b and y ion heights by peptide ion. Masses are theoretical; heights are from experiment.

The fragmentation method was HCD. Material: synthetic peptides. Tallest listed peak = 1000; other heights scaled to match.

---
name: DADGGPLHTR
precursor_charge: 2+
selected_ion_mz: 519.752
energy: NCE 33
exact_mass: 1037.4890
mzs: [175.119,187.071,276.167,302.098,312.185,340.696,369.206,413.226,426.720,462.238,526.310,623.362,680.384,737.405,763.337,852.432]
intensities: [443,538,312,96,312,315,760,644,721,222,164,752,449,843,62,1000]
ion: ["y1","b2","y2","b3","y5(2+)","y6(2+)","y7(2+)","y3","y8(2+)","y9(2+)","y4","y5","y6","y7","b8","y8"]

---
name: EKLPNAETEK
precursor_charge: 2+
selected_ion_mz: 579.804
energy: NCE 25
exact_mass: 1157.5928
mzs: [147.113,258.145,276.155,371.229,377.203,394.693,451.235,468.282,506.246,515.282,577.283,582.325,653.362,691.326,782.404,788.378,883.452,901.463,1012.495]
intensities: [35,184,13,604,43,35,60,5,25,101,30,4,6,31,12,1000,12,344,19]
ion: ["y1","b2","y2","b3","y3","y7(2+)","y8(2+)","b4","y4","y9(2+)","y5","b5","b6","y6","b7","y7","b8","y8","b9"]

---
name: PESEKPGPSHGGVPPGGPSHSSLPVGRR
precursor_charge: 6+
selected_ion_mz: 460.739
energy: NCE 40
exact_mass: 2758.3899
mzs: [130.085,175.119,227.103,286.140,292.685,314.135,336.861,349.227,349.502,368.509,387.516,388.242,392.743,398.223,417.230,436.259,443.177,455.219,468.588,487.310,500.939,504.789,523.749,548.305,552.259,571.272,580.770,584.363,596.831,625.342,630.303,630.304,653.852,702.379,784.479,871.511]
intensities: [210,944,494,41,469,268,117,67,124,57,119,116,150,123,152,624,136,48,536,37,100,380,85,349,65,76,323,343,292,359,295,295,1000,577,48,118]
ion: ["y3(3+)","y1","b2","b5(2+)","y5(2+)","b3","y9(3+)","y6(2+)","b10(3+)","b11(3+)","b12(3+)","y3","y7(2+)","y11(3+)","y12(3+)","y8(2+)","b4","b9(2+)","y14(3+)","y4","y15(3+)","y9(2+)","b10(2+)","y10(2+)","b11(2+)","b5","b12(2+)","y5","y11(2+)","y12(2+)","b20(3+)","b13(2+)","y13(2+)","y14(2+)","y7","y8"]

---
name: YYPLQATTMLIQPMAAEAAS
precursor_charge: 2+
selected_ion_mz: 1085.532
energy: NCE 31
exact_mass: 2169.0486
mzs: [177.087,327.134,377.167,424.187,665.329,736.366,747.334,837.414,875.393,938.462,1069.502,1182.586,1295.670,1423.729]
intensities: [154,333,112,165,187,391,1000,277,307,232,425,789,513,386]
ion: ["y2","b2","y4","b3","b5","b6","y8","b7","y9","b8","b9","b10","b11","b12"]

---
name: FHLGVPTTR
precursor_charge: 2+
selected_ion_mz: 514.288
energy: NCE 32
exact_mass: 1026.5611
mzs: [175.119,276.167,285.135,377.214,398.219,440.754,455.240,474.267,554.309,573.336,630.357,743.441,880.500]
intensities: [61,10,897,5,218,273,37,232,33,46,754,1000,12]
ion: ["y1","y2","b2","y3","b3","y8(2+)","b4","y4","b5","y5","y6","y7","y8"]

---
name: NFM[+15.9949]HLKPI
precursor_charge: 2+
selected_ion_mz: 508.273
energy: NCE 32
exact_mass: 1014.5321
mzs: [132.102,229.155,357.250,409.154,451.252,607.393,754.428]
intensities: [135,1000,176,96,114,94,101]
ion: ["y1","y2","y3","b3","y7(2+)","y5","y6"]

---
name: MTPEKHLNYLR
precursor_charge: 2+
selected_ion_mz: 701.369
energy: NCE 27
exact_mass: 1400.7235
mzs: [175.119,233.095,451.266,459.191,472.277,536.799,565.309,585.325,635.849,678.393,815.452,943.547,1072.590,1169.643,1227.619]
intensities: [45,58,15,18,41,15,46,1000,75,62,183,51,25,173,16]
ion: ["y1","b2","y3","b4","y7(2+)","y8(2+)","y4","y9(2+)","y10(2+)","y5","y6","y7","y8","y9","b10"]

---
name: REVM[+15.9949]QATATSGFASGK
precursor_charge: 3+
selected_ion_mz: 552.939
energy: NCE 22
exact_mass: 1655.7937
mzs: [147.113,204.134,266.631,291.166,327.166,330.660,362.203,366.179,377.690,385.219,413.209,416.703,452.221,463.733,502.745,509.272,532.255,546.261,563.280,566.293,653.325,660.313,683.825,727.341,731.350,754.373,825.410,832.398,903.435,926.458,997.495,1004.483]
intensities: [10,44,91,76,58,644,65,889,183,60,86,732,190,133,337,129,255,87,94,635,674,498,16,18,362,1000,803,204,234,945,61,14]
ion: ["y1","y2","b4(2+)","y3","y7(2+)","b5(2+)","y4","b6(2+)","y8(2+)","b3","y9(2+)","b7(2+)","b8(2+)","y10(2+)","b9(2+)","y5","b4","b10(2+)","y12(2+)","y6","y7","b5","b13(2+)","b14(2+)","b6","y8","y9","b7","b8","y10","y11","b9"]

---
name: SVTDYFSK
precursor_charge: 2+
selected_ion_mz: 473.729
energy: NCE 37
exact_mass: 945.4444
mzs: [147.113,187.108,234.145,288.155,381.213,403.182,544.277,659.304,760.351,859.420]
intensities: [282,485,1000,20,657,4,492,165,489,8]
ion: ["y1","b2","y2","b3","y3","b4","y4","y5","y6","y7"]